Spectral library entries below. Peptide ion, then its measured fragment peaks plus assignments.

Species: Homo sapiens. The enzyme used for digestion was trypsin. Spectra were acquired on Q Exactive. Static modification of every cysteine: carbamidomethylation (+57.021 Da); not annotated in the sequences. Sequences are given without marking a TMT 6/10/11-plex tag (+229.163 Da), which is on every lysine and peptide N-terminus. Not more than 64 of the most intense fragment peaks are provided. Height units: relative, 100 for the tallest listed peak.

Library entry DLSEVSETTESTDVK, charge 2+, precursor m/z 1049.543
m=101.6576 h=4
m=101.7468 h=4
m=101.7948 h=4
m=138.0006 h=5
m=147.5142 h=6
m=158.7210 h=7
m=169.1639 h=7
m=170.2890 h=6
m=173.1427 h=9
m=176.1526 h=7
m=176.8696 h=5
m=186.1523 h=7
m=188.1596 h=7
m=209.9771 h=7
m=229.1654 h=6
m=230.1701 h=78 (tag ion)
m=245.4472 h=6
m=273.2126 h=11
m=311.2087 h=7
m=322.0672 h=8
m=345.1971 h=100 (b1)
m=349.0772 h=13
m=367.0884 h=25
m=376.2754 h=61 (y1)
m=384.1143 h=8
m=385.1878 h=7
m=408.6088 h=8
m=430.2863 h=16 (a2)
m=458.2816 h=33 (b2)
m=475.3442 h=77 (y2)
m=545.3138 h=32 (b3)
m=590.3691 h=16 (y3)
m=613.4385 h=7
m=646.3615 h=32 (a4)
m=656.3489 h=10 (b4-H2O)
m=674.3555 h=80 (b4)
m=691.4218 h=9 (y4)
m=745.4289 h=10 (a5)
m=773.4247 h=36 (b5)
m=778.4509 h=10 (y5)
m=860.4581 h=11 (b6)
m=961.5029 h=10 (a7)
m=989.5031 h=16 (b7)
m=1008.5443 h=10 (y7)
m=1087.1146 h=9
m=1109.6019 h=12
m=1243.3722 h=8
m=1326.6674 h=13
m=1624.7521 h=9
Est. probability: 99%

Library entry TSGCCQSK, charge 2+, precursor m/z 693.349
m=100.1035 h=2
m=100.3112 h=1
m=103.4952 h=2
m=103.5577 h=1
m=104.0210 h=1
m=117.5704 h=2
m=118.5769 h=2
m=132.0171 h=2
m=133.0432 h=4 (C(cam) immonium)
m=147.3426 h=3
m=147.3535 h=2
m=147.3624 h=2
m=156.1232 h=3
m=165.9573 h=2
m=173.1499 h=12
m=175.1562 h=2
m=176.1599 h=8
m=178.2482 h=22
m=186.1529 h=11
m=188.1598 h=7
m=189.9636 h=3
m=200.6118 h=2
m=229.1669 h=4
m=230.1705 h=100 (tag ion)
m=234.8195 h=2
m=287.0810 h=3
m=287.1923 h=7
m=303.2234 h=15 (a1)
m=331.2186 h=16 (b1)
m=376.2763 h=19 (y1)
m=390.2545 h=5 (a2)
m=418.2513 h=9 (b2)
m=463.2728 h=5
m=463.3085 h=15 (y2)
m=591.3689 h=6 (y3)
m=607.3079 h=12 (a4)
m=635.3046 h=9 (b4)
m=648.3876 h=3
m=675.4045 h=3
m=751.4008 h=9 (y4)
m=767.3401 h=12 (a5)
m=795.3355 h=7 (b5)
m=812.3617 h=9
m=835.9753 h=3
m=895.4009 h=12 (a6)
m=911.4258 h=5 (y5)
m=923.3958 h=9 (b6)
m=927.2856 h=3
m=968.4522 h=6 (y6)
m=982.4250 h=3 (a7)
m=1010.4279 h=5 (b7)
m=1028.4374 h=11
m=1055.4878 h=17 (y7)
m=1058.4277 h=3
m=1075.4602 h=3
m=1139.5702 h=4
m=1156.5402 h=11
m=1191.7437 h=3
m=1210.5529 h=3
m=1227.5715 h=6
m=1228.5735 h=28
m=1230.5842 h=30
Est. probability: 99%

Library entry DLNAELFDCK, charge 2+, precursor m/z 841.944
m=100.0942 h=2
m=101.0913 h=2
m=106.0769 h=1
m=110.0616 h=1
m=120.0711 h=3
m=132.1413 h=13
m=158.1225 h=2
m=173.1358 h=4
m=175.1402 h=2
m=176.1597 h=16
m=186.0852 h=2
m=186.1508 h=2
m=188.1600 h=13
m=228.1342 h=2 (LN internal)
m=229.1664 h=1
m=230.1701 h=100 (tag ion)
m=247.1969 h=4
m=248.1802 h=5
m=273.2126 h=16
m=299.1740 h=2 (LNA internal)
m=313.2435 h=2
m=315.1277 h=2 (NAE internal)
m=330.2687 h=2
m=345.1972 h=80 (b1)
m=345.2411 h=2
m=376.2751 h=19 (y1)
m=379.1774 h=4
m=430.2865 h=18 (a2)
m=458.2808 h=19 (b2)
m=473.3263 h=2
m=475.3054 h=2
m=536.3065 h=68 (y2)
m=544.3287 h=8 (a3)
m=572.3246 h=36 (b3)
m=615.3665 h=9 (a4)
m=643.3617 h=20 (b4)
m=651.3306 h=13 (y3)
m=685.1677 h=1
m=744.4138 h=10 (a5)
m=755.3839 h=5 (b5-NH3)
m=772.4033 h=37 (b5)
m=798.4031 h=14 (y4)
m=833.4479 h=7
m=857.4922 h=2 (a6)
m=885.4857 h=13 (b6)
m=911.4796 h=9 (y5)
m=1032.5590 h=2 (b7)
m=1033.5636 h=7
m=1040.5338 h=3 (y6)
m=1041.5363 h=6
m=1111.5601 h=5 (y7)
m=1130.5782 h=2
m=1147.5930 h=9 (b8)
m=1148.5854 h=20
m=1226.5996 h=9
m=1259.7983 h=6
m=1308.6102 h=2
m=1339.6920 h=7
m=1454.7336 h=5
m=1491.7415 h=2
m=1507.7134 h=2
m=1508.7480 h=6
m=1525.7584 h=20
m=1666.8646 h=15
Est. probability: 99%

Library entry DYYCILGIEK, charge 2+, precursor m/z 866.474
m=100.0970 h=3
m=103.6066 h=2
m=110.0713 h=9
m=112.5639 h=3
m=118.2272 h=3
m=120.0809 h=7
m=121.5612 h=3
m=133.0429 h=4 (C(cam) immonium)
m=136.0755 h=15 (Y immonium)
m=142.1281 h=3
m=144.0382 h=4
m=173.1500 h=8
m=176.1601 h=4
m=186.1526 h=13
m=188.1589 h=9
m=207.1248 h=5
m=230.1700 h=95 (tag ion)
m=243.1336 h=6 (IE internal)
m=246.1270 h=10
m=248.1808 h=7
m=257.0258 h=4
m=273.2121 h=20
m=284.1941 h=4 (ILG internal)
m=324.1009 h=10 (YC internal)
m=345.1967 h=94 (b1)
m=376.2757 h=54 (y1)
m=378.4279 h=5
m=444.2282 h=5 (CILG internal)
m=480.2655 h=25 (a2)
m=487.1635 h=7 (YYC internal)
m=487.3054 h=5 (y2-H2O)
m=493.6223 h=5
m=505.3181 h=25 (y2)
m=508.2602 h=53 (b2)
m=565.2809 h=12
m=618.4048 h=10 (y3)
m=643.3293 h=28 (a3)
m=671.3237 h=39 (b3)
m=675.4237 h=50 (y4)
m=728.3434 h=5
m=740.3448 h=23
m=785.3647 h=16
m=788.5089 h=29 (y5)
m=803.3586 h=49 (a4)
m=825.4346 h=5
m=831.3544 h=100 (b4)
m=849.4975 h=5
m=853.4294 h=11
m=901.5938 h=8 (y6)
m=916.4443 h=26 (a5)
m=944.4391 h=37 (b5)
m=1057.5237 h=33 (b6)
m=1061.6219 h=14 (y7)
m=1114.5431 h=38 (b7)
m=1206.7286 h=5
m=1224.6791 h=7 (y8)
m=1227.6329 h=5 (b8)
m=1253.3540 h=5
m=1356.6698 h=7 (b9)
m=1374.6835 h=5
m=1502.7756 h=6
m=1574.8127 h=5
m=1576.8267 h=11
Est. probability: 99%

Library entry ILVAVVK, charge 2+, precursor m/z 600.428
m=100.0934 h=1
m=110.0716 h=4
m=143.1176 h=2 (VA-CO internal)
m=157.0646 h=2
m=159.0919 h=3
m=171.1128 h=3 (VA internal)
m=173.1502 h=4
m=175.1565 h=2
m=176.1597 h=6
m=185.1648 h=2 (LV-CO internal)
m=188.1596 h=8
m=213.1596 h=3 (LV internal)
m=229.1668 h=2
m=229.1868 h=2
m=230.1703 h=100 (tag ion)
m=248.1812 h=5
m=270.1809 h=3 (VAV internal)
m=284.1971 h=6 (LVA internal)
m=315.2594 h=31 (a1)
m=318.2172 h=2
m=342.2722 h=4
m=343.2542 h=51 (b1)
m=355.2727 h=2
m=376.2761 h=37 (y1)
m=383.2650 h=3 (LVAV internal)
m=428.3447 h=5 (a2)
m=455.3557 h=2
m=456.3390 h=44 (b2)
m=475.3442 h=27 (y2)
m=492.7635 h=2
m=527.4106 h=4 (a3)
m=555.4065 h=30 (b3)
m=574.4133 h=17 (y3)
m=598.4551 h=2
m=626.4445 h=29 (b4)
m=645.4490 h=24 (y4)
m=697.5248 h=2
m=725.5123 h=17 (b5)
m=744.5178 h=17 (y5)
m=824.5835 h=7 (b6)
m=857.6022 h=16 (y6)
m=970.6979 h=3
m=1041.5630 h=1
m=1041.7310 h=6
m=1045.7174 h=5
Est. probability: 99%